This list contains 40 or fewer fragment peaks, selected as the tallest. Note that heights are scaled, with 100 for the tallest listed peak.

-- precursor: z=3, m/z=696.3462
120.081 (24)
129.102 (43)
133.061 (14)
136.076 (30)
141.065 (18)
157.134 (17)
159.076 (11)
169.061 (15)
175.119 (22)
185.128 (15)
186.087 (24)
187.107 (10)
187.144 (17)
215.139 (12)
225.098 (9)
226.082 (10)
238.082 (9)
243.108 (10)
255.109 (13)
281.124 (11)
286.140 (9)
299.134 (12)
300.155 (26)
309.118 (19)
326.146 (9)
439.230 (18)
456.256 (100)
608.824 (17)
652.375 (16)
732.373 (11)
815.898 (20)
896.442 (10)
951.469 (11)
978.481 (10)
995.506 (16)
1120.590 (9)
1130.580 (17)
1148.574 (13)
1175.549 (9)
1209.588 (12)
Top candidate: ANGTLNANDNITRFEPPSR
How sure: 90%
PTMs: none | Molecular formula: C87H139N29O31 | Bond coverage: 7 of 18 | Precursor neutral mass: 2086.017 Da | Termini: one end was not made by the enzyme
Peaks accounted for: F immonium (120.081), internal-GT-H2O (141.065), internal-GT (159.076), b(2)-NH3 (169.061), y(1) (175.119), b(2) (186.087), internal-TL-CO (187.144), internal-TL (215.139), b(3)-H2O (225.098), b(3)-NH3 (226.082), b(3) (243.108), b(4)-H2O (326.146), b(5)-H2O (439.230), y(4) (456.256), y(10)++ (608.824), y(6) (732.373), y(14)++ (815.898), y(17)++ (951.469)

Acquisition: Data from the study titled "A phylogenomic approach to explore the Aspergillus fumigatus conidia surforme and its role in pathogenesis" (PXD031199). Experimental condition: material: conidial surface peptides (trypsin shaving); medium: potato dextrose agar. Digestion: trypsin. Acquisition instrument: Q Exactive HF.